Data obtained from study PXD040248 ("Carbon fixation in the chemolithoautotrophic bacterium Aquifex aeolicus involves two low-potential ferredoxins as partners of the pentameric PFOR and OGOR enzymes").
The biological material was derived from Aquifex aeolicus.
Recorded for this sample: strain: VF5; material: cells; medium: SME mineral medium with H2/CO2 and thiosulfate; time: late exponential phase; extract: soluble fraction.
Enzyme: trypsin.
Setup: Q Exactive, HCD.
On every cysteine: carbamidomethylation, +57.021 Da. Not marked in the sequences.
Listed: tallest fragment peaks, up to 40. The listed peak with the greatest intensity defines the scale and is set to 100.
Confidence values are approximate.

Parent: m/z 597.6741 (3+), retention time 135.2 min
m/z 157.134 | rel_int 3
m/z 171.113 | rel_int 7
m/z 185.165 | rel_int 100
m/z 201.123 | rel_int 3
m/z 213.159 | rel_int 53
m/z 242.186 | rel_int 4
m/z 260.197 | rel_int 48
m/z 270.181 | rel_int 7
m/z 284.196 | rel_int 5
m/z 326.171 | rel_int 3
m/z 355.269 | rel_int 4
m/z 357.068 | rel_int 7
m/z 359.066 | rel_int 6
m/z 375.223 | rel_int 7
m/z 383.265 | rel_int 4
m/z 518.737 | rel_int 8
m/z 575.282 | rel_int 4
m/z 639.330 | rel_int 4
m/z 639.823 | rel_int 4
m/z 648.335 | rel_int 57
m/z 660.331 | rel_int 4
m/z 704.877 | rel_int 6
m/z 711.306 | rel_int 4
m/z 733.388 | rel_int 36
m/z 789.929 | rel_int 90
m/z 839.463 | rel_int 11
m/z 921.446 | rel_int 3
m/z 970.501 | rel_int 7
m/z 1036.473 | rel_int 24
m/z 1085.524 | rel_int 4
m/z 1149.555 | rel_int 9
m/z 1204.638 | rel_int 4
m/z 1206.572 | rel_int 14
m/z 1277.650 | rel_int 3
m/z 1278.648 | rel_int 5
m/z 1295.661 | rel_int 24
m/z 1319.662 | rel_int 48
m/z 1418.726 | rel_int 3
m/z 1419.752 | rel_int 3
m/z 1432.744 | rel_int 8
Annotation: internal LG at 171.113, a2 at 185.165, b2 at 213.159, y2-H2O at 242.186, y2 at 260.197, internal VLG at 270.181, internal LGL at 284.196, internal PLD at 326.171, a4 at 355.269, y3 at 375.223, b4 at 383.265, y10-H2O 2+ at 639.330, y10-NH3 2+ at 639.823, y10 2+ at 648.335, y11 2+ at 704.877, y12 2+ at 733.388, y13 2+ at 789.929, y14 2+ at 839.463, y7 at 970.501, y8 at 1085.524, y10-H2O at 1277.650, y10-H2O isotope at 1278.648, y10 at 1295.661
Assignment: IVLGLPLDRFYEDLK - 0.99
PTMs: none
Precursor error: +1.5 ppm
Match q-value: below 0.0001